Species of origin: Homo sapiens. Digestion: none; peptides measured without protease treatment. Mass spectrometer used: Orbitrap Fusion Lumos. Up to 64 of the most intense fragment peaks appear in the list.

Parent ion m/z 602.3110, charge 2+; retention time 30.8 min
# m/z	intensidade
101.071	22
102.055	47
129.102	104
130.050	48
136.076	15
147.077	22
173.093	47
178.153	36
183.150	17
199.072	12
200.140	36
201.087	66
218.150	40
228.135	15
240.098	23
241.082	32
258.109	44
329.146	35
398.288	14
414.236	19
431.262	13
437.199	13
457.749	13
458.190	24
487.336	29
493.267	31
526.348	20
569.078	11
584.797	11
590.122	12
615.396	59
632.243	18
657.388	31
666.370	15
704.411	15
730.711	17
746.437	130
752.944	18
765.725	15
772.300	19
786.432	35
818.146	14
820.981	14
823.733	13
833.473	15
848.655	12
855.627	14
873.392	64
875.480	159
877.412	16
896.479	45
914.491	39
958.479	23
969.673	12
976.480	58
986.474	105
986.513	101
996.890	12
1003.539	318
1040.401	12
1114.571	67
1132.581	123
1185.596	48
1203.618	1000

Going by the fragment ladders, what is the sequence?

With m/z 602.3110 and charge 2+, the precursor has a neutral mass of 1202.607 Da.

y ladder (C-terminus first), start = water + proton (19.018):
y2 218.150: +199.132 = a gap consistent with A + K
y4 487.336: +269.186 = a gap consistent with L/I + R
y5 615.396: +128.060 = Q
y6 746.437: +131.041 = M
y7 875.480: +129.043 = E
y8 1003.539: +128.059 = Q
y9 1132.581: +129.042 = E
Going from the last y ion to the whole peptide (MH+): 71.03 = A

b-ion series, N-terminus onward, starting at 1.007 (a proton):
b2 201.087: +200.080 = a gap consistent with A + E, or C + P
b3 329.146: +128.059 = Q
b4 458.190: +129.044 = E
b(n) 873.392: +415.202 = unidentified residues
b(n) 986.474: +113.082 = L/I
b(n) 1114.571: +128.097 = K
Subtract the last b ion from the whole peptide (MH+, less water): 71.03 = A

Across the two ladders, b 873.392 to the complement of y 487.336: 156.11 = R

The peptide assignment is AEQEMQRIKA, for which the calculated mass is 1202.608 Da. Caveat: nothing in these steps tells L from I.

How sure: firm, 99%
Annotated peaks: imm(Q) 101.071 | imm(E) 102.055 | a2 173.093 | y2-H2O 200.140 | b2 201.087 | y2 218.150 | EQ-H2O internal 240.098 | EQ internal 258.109 | b3 329.146 | RIK internal 398.288 | b7(2+) 437.199 | b4 458.190 | y4 487.336 | y8-H2O(2+) 493.267 | QRIK internal 526.348 | y5 615.396 | y6 746.437 | b7 873.392 | y7 875.480 | a8 958.479 | b8 986.474 | y8-NH3 986.513 | y8 1003.539 | b9 1114.571 | y9 1132.581 | precursor 1203.618